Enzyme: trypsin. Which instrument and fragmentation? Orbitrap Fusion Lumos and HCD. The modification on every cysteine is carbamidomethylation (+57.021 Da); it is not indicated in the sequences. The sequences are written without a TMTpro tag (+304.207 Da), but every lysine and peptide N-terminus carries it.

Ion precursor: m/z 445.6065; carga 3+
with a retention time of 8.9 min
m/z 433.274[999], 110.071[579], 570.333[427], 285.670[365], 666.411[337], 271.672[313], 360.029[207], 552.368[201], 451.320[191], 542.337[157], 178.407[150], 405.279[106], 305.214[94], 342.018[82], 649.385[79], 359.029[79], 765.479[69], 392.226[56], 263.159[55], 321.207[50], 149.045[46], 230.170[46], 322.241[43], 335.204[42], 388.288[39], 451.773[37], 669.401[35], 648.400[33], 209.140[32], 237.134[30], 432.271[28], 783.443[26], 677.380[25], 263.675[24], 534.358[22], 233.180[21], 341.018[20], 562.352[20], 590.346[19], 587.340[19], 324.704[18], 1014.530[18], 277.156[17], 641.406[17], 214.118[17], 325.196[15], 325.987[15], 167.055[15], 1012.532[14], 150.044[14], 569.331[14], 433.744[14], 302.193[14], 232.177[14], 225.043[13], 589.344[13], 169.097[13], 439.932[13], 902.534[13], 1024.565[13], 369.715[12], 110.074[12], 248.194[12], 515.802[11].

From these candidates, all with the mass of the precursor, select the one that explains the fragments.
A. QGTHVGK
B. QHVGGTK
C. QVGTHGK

Answer B: QHVGGTK.

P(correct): 0.90
Explained peaks: 451.320 y1 +K | 552.368 y2 +T | 666.411 y4 +GG | 765.479 y5 +V | 902.534 y6 +H | 451.773 y6++ | 433.274 b1 +Q | 570.333 b2 +H | 285.670 b2++ | 669.401 b3 +V | 335.204 b3++ | 783.443 b5 +GG | 392.226 b5++ | 534.358 y2-H2O | 648.400 y4-H2O | 649.385 y4-NH3 | 324.704 y4-H2O++ | 325.196 y4-NH3++ | 277.156 b2-NH3++ | 433.744 b6-H2O++ | 405.279 a1 | 542.337 a2 | 641.406 a3 | 439.932 parent-NH3+++ | 209.140 int. HV-CO | 214.118 int. VGG | 237.134 int. HV | 110.071 H immonium | 305.214 tag ion